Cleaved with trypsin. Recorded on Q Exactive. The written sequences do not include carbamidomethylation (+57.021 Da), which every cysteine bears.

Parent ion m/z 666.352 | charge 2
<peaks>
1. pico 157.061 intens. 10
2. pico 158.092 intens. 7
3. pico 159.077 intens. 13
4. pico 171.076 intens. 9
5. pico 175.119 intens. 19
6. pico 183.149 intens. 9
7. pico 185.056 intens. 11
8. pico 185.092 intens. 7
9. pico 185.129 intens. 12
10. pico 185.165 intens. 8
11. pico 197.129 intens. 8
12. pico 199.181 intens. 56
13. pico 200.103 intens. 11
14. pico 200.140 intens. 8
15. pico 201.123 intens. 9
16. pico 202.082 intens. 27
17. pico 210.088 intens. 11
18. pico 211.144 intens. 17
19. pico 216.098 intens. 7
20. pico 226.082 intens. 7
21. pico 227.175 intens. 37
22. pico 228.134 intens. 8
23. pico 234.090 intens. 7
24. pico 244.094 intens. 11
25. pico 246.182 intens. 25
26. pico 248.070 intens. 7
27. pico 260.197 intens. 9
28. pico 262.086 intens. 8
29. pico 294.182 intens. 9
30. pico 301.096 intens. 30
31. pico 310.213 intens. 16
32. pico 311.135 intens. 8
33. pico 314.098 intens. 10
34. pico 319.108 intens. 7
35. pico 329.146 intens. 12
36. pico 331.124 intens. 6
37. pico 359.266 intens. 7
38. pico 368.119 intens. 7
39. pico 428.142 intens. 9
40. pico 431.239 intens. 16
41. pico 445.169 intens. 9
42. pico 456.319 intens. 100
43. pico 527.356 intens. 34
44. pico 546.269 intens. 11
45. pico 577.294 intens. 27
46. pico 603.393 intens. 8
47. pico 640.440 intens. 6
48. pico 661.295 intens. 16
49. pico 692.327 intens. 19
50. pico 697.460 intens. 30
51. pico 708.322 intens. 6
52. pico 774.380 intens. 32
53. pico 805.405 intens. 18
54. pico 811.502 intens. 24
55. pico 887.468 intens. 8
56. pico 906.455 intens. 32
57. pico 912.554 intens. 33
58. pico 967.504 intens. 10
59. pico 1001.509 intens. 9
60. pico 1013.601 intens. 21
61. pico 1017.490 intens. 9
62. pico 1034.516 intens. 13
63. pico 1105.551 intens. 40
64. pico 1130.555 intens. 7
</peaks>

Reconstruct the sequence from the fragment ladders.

Precursor (2+) at m/z 666.352: neutral mass 1330.689 Da.

Stepping through the y ions from the C-terminus, beginning from water plus a proton (19.018):
y2 246.182: +227.164 = possibly K + V (order not shown)
y3 359.266: +113.084 = L/I
y4 456.319: +97.053 = P
y5 527.356: +71.037 = A
y6 640.440: +113.084 = L/I
y7 697.460: +57.020 = G
y8 811.502: +114.042 = N
y9 912.554: +101.052 = T
y10 1013.601: +101.047 = T
Step from the last y ion to MH+: 318.10 = residues left unassigned

With a proton (1.007) as the starting point, the b ladder from the N-terminus reads:
b2 159.077: +158.070 = possibly A + S, or G + T (order not shown)
b3 319.108: +160.031 = C(+57.02)

Sequence with mass gaps: {158.070}CTTNGLAPL{227.164}. Mass does not tell L from I, so L stands for either.

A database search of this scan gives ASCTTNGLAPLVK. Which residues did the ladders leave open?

AS accounts for the 158.070 gap (calc. 158.069).
VK accounts for the 227.164 gap (calc. 227.163).
Whole peptide: calculated 1330.691 Da, measured 1330.689.

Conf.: very strong
Matched peaks: 159.08 is b2, 246.18 is y2, 301.10 is b3-H2O, 310.21 is internal-PLV, 319.11 is b3, 359.27 is y3, 456.32 is y4, 527.36 is y5, 640.44 is y6, 697.46 is y7, 811.50 is y8, 912.55 is y9, 1013.60 is y10